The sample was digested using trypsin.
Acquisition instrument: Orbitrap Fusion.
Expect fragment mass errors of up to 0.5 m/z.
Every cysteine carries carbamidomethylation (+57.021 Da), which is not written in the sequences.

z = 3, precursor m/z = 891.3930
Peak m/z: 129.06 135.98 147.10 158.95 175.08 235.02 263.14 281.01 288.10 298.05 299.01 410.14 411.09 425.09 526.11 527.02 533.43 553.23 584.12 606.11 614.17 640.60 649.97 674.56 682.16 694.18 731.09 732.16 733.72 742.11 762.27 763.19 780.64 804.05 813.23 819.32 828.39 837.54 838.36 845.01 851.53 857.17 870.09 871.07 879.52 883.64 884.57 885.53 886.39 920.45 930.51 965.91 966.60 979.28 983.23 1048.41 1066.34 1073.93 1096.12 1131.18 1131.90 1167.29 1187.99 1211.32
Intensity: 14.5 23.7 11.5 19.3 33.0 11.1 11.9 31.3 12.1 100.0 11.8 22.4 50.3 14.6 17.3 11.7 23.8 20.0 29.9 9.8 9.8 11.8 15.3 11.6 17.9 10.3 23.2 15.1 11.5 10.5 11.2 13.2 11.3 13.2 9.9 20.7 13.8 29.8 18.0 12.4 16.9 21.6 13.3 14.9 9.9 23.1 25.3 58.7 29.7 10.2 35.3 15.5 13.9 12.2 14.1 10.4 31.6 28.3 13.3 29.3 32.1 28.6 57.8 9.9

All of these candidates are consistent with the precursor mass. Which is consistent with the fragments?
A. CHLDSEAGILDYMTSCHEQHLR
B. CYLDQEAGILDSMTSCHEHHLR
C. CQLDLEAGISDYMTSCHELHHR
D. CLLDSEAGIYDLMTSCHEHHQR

(A)

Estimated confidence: very high, 99%
Peaks accounted for:
  175.08 y1
  288.10 y2
  425.09 y3
  553.23 y4
  682.16 y5
  819.32 y6
  410.14 y6++
  979.28 y7
  1066.34 y8
  731.09 y11++
  930.51 y15++
  965.91 y16++
  1073.93 y18++
  1131.90 y19++
  1187.99 y20++
  298.05 b2
  411.09 b3
  526.11 b4
  742.11 b6
  813.23 b7
  983.23 b9
  606.11 b11++
  804.05 b14++
  1048.41 y8-H2O
  885.53 parent-H2O+++
  135.98 immonium Y